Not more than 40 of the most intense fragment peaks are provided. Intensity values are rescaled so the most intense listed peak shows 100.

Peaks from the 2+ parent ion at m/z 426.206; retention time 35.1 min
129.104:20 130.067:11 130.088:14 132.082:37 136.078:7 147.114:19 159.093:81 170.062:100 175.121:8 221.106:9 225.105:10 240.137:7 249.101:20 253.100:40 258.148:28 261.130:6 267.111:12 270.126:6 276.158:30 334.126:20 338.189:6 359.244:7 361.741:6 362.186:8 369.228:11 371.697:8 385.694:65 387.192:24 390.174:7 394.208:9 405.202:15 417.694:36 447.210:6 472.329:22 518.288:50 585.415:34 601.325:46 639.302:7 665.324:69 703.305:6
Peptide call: WM[+15.9949]IEEK
Probability: 0.70
Next best: WM[+15.9949]LEEK, 0.30
Precursor neutral mass: 850.397 Da
Annotation under the best match:
129.104 20 y1-H2O
130.067 11 n/a
130.088 14 y1-NH3
132.082 37 n/a
136.078 7 n/a
147.114 19 y1
159.093 81 Imm-W
170.062 100 n/a
175.121 8 n/a
221.106 9 n/a
225.105 10 n/a
240.137 7 n/a
249.101 20 n/a
253.100 40 n/a
258.148 28 y2-H2O
261.130 6 internal-M[+15.9949]I
267.111 12 n/a
270.126 6 b2-CH4SO
276.158 30 y2
334.126 20 b2
338.189 6 n/a
359.244 7 n/a
361.741 6 n/a
362.186 8 n/a
369.228 11 n/a
371.697 8 n/a
385.694 65 n/a
387.192 24 y3-H2O
390.174 7 internal-M[+15.9949]IE
394.208 9 prec-CH4SO 2+
405.202 15 y3
417.694 36 prec-NH3 2+
447.210 6 b3
472.329 22 n/a
518.288 50 y4
585.415 34 n/a
601.325 46 y5-CH4SO
639.302 7 n/a
665.324 69 y5
703.305 6 n/a

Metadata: The material is from Homo sapiens. Protease used: trypsin. These are HCD spectra.